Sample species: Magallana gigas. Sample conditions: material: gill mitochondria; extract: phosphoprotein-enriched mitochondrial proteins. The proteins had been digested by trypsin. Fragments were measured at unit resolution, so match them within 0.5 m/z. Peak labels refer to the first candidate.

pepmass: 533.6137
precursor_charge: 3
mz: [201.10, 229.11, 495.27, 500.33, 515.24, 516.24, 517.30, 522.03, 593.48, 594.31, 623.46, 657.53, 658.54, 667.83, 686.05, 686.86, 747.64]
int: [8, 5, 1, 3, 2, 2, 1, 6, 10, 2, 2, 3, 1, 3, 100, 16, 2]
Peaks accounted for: y_9^2 = 500.33, y_10^2 +W = 593.48, y_11^2 +Q = 657.53, y_12^2 +G = 686.05, b_2 +DL = 229.11, a_2 = 201.10
ID: DLGQWFEGVLGHLK (strong)
Modifications: none | Monoisotopic mass: 1597.8253 Da | Bond coverage: 4 of 13 | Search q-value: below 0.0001 | Measured neutral mass: 1597.819 Da | Order not shown by the fragments: D1-L2, F6-K14